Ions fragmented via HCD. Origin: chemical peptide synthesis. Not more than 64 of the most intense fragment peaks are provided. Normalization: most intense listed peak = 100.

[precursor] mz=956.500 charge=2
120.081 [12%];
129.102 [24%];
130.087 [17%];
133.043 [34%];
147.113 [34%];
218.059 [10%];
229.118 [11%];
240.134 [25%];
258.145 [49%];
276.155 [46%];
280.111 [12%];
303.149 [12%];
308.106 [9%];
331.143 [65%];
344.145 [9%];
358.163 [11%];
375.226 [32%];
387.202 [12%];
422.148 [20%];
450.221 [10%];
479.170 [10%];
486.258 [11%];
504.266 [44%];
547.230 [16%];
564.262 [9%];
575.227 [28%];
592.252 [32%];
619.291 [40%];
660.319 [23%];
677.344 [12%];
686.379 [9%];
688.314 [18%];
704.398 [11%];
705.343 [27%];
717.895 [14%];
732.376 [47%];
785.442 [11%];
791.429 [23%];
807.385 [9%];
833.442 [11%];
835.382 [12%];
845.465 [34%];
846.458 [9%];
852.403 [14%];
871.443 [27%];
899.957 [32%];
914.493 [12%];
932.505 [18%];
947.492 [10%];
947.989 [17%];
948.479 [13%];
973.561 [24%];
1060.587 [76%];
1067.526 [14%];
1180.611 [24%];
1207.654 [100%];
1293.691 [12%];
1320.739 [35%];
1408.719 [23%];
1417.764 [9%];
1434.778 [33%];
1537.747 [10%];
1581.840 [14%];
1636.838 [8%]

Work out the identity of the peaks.
1207.654 [y10] | 1060.587 [y9] | 331.143 [b3] | 258.145 [y2-H2O] | 732.376 [y6] | 276.155 [y2] | 504.266 [y4] | 619.291 [y5] | 1320.739 [y11] | 133.043 [C(cam) immonium] | 147.113 [y1] | 845.465 [y7] | 1434.778 [y12] | 375.226 [y3] | 592.252 [b5] | 899.957 [y15++] | 575.227 [b5-NH3] | 871.443 [y14++] | 705.343 [b6] | 973.561 [y8] | 129.102 [y1-H2O] | 1180.611 [b10] | 1408.719 [b12] | 791.429 [y13++] | 422.148 [internal C(+57.02)FN] | 688.314 [b6-NH3] | 947.989 [precursor-NH3++] | 130.087 [y1-NH3] | 1067.526 [b9] | 717.895 [y12++] | 852.403 [b7] | 1581.840 [y13] | 835.382 [b7-NH3] | 280.111 [internal C(+57.02)F-CO] | 677.344 [a6] | 120.081 [F immonium] | 303.149 [a3] | 1293.691 [b11] | 486.258 [y4-H2O] | 229.118 [internal LD] | 358.163 [internal LDE] | 1537.747 [b13] | 947.492 [precursor-H2O++] | 218.059 [internal GC(+57.02)] | 479.170 [internal GC(+57.02)FN] | 1417.764 [y12-NH3] | 344.145 [internal DEV] | 308.106 [internal C(+57.02)F] | 564.262 [a5] | 1636.838 [b14]

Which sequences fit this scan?
LGC(+57.02)FNLFSKILDEVEK (very strong, 99%)

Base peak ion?
m/z 1207.654 corresponds to y10, i.e. the last 10 residues (FSKILDEVEK), charge 1+.

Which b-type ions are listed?
b3, b5, b6, b7, b9, b10, b11, b12, b13 and b14.

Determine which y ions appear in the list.
y1, y2, y3, y4, y5, y6, y7, y8, y9, y10, y11, y12, y13, y14 and y15.